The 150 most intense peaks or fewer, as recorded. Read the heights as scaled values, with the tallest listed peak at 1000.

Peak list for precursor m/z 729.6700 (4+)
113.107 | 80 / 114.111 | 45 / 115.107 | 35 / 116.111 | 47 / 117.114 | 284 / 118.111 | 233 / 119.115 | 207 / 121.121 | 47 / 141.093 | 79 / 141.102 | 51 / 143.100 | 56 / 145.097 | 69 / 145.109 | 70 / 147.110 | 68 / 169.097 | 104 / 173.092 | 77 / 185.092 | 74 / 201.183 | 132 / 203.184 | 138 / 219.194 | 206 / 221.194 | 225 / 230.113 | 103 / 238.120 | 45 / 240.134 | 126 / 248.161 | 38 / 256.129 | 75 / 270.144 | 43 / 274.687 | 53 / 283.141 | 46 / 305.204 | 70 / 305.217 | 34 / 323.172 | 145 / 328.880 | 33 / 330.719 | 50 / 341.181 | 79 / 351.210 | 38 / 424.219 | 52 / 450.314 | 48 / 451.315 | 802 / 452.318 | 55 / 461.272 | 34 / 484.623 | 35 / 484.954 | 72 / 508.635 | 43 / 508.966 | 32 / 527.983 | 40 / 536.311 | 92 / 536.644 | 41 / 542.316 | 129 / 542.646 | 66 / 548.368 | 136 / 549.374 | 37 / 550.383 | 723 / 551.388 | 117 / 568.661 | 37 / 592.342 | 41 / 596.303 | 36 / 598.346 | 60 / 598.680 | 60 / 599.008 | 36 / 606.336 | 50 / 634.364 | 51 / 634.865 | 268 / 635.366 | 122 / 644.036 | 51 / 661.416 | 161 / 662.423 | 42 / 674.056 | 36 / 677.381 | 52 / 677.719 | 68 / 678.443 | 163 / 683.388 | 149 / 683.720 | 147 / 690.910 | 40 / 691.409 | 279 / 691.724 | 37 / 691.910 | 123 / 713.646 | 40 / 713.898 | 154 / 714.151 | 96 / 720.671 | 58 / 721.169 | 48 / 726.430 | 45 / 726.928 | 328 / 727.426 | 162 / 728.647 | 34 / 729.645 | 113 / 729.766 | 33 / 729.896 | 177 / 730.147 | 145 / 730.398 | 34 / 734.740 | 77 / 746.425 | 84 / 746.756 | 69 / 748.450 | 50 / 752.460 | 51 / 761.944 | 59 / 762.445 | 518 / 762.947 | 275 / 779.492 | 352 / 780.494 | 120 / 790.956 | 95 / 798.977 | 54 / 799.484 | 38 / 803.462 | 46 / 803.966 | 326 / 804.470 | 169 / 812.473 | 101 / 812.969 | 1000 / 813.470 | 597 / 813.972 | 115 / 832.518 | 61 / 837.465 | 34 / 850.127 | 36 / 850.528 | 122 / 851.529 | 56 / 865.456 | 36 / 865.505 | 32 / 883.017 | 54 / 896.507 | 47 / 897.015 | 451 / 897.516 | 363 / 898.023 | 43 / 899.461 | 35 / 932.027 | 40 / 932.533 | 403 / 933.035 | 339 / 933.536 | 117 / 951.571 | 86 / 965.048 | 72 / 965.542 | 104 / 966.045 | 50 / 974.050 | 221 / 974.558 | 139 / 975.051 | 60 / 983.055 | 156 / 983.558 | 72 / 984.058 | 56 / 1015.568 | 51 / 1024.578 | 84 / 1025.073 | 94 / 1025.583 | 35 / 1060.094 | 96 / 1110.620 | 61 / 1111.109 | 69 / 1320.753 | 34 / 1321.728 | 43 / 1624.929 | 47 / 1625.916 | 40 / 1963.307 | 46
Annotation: y1+ +K[iTRAQ8plex] 451.315; y2+ +V 550.383; y3+ +Q 678.443; y4+ +T 779.492; y5+ +A 850.528; y6+ +T 951.571; b3+ +[iTRAQ8plex]-TAE 606.336; b6++ +TEK[iTRAQ8plex] 634.865; b7++ +I 691.409; b8++ +A 726.928; b9++ +A 762.445; b10+ +T 1624.929; b10++ 812.969; b12++ +PA 897.015; b13++ +A 932.533; b14++ +T 983.055; y3-NH3+ 661.416; y5-H2O+ 832.518; b10-H2O++ 803.966; b14-H2O++ 974.050; b15-H2O++ 1024.578; b16-H2O++ 1060.094; b17-H2O++ 1110.620; int PA-CO 141.102; int AT-CO 145.097; int PA 169.097; int AT 173.092; int TQ 230.113; int PAA 240.134; int ATP 270.144; int AATP 341.181; cleaved tag 305.217; reporter ion 113.107; reporter ion 114.111; reporter ion 115.107; reporter ion 116.111; reporter ion 117.114; reporter ion 118.111; reporter ion 119.115; reporter ion 121.121; y1+ isotope 452.318; y2+ isotope 551.388; b6++ isotope 635.366; y3-NH3+ isotope 662.423; b7++ isotope 691.910; b8++ isotope 727.426; b9++ isotope 762.947; y4+ isotope 780.494; b10-H2O++ isotope 804.470; b10++ isotope 813.470; b10++ 2nd isotope 813.972; y5+ isotope 851.529; b12++ isotope 897.516; b12++ 2nd isotope 898.023; b13++ isotope 933.035; b13++ 2nd isotope 933.536; b14-H2O++ isotope 974.558; b14-H2O++ 2nd isotope 975.051; b14++ isotope 983.558; b14++ 2nd isotope 984.058; b15-H2O++ isotope 1025.073; b15-H2O++ 2nd isotope 1025.583; b17-H2O++ isotope 1111.109; b10+ isotope 1625.916
Assignment: [iTRAQ8plex]-TAETEK[iTRAQ8plex]IAATPAATTATQVK[iTRAQ8plex], probability 99%
Modified residues: an iTRAQ 8-plex tag on the N-terminus, an iTRAQ 8-plex tag on K6 and an iTRAQ 8-plex tag on K20; Chemical formula: C106[13C]21H219N32[15N]3O41; Calculated mass: 2914.6743 Da; Intensity explained: 67%; Bonds covered: 14 of 19; Precursor neutral mass: 2914.651 Da; Stretches of unproven order: T1-E3, T4-K6, P11-A12

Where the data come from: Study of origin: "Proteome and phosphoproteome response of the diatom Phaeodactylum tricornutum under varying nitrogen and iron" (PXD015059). The analysed material came from Phaeodactylum tricornutum. Sample conditions: material: cells; fraction: fraction 3. Spectra from LTQ Orbitrap Velos.